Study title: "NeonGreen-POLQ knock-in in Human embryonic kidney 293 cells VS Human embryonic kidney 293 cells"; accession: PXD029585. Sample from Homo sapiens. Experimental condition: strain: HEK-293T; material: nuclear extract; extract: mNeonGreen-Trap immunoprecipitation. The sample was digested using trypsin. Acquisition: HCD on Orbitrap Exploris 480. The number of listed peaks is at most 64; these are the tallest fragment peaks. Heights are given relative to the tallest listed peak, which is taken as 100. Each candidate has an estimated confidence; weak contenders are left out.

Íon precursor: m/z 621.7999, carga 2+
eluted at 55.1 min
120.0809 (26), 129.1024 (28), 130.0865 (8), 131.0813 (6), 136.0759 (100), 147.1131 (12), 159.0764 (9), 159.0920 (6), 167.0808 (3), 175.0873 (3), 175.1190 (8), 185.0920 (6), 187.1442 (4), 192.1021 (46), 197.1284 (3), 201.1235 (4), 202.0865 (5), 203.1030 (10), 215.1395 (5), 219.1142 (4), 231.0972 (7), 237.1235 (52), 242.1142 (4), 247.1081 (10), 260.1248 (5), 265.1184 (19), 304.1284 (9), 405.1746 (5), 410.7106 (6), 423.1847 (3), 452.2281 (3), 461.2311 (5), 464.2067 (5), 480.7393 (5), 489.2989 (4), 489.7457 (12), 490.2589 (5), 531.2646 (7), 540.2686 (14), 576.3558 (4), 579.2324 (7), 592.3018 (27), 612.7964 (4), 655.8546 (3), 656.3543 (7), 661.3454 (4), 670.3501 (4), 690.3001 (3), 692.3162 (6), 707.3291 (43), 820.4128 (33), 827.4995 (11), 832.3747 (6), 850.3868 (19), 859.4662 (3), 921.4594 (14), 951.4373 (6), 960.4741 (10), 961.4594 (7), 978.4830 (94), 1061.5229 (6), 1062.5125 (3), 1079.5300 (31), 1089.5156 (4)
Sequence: YTGTLDCWRK [confident]
PTMs: none
Formula: C55H83N15O16S
Monoisotopic mass: 1241.5863 Da
Explained intensity: 74%
Backbone bonds with an ion: 7 of 9
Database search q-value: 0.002
Protein: ADP/ATP translocase 2 (SLC25A5, P05141)
Protein positions: 251-260
Protein's organism: Homo sapiens
Specificity: one end was not made by the enzyme
Peak identities: y1-H2O+ 129.1024, y1-NH3+ 130.0865, int TG-CO 131.0813, imm Y 136.0759, y1+ 147.1131, int TG 159.0764, imm W 159.0920, int TL-CO 187.1442, int TL-H2O 197.1284, int TL 215.1395, a2+ 237.1235, int TGT-H2O 242.1142, b2-H2O+ 247.1081, int TGT 260.1248, b2+ 265.1184, b3-H2O+ 304.1284, b4-H2O+ 405.1746, y6++ 410.7106, b4+ 423.1847, y7-H2O++ 452.2281, y7++ 461.2311, y8-H2O++ 480.7393, y8++ 489.7457, y9-H2O++ 531.2646, y9++ 540.2686, y4+ 592.3018, precursor-H2O++ 612.7964, y5-NH3+ 690.3001, y5+ 707.3291, y6+ 820.4128, y7+ 921.4594, y8-H2O+ 960.4741, y8-NH3+ 961.4594, y8+ 978.4830, y9-H2O+ 1061.5229, y9-NH3+ 1062.5125, y9+ 1079.5300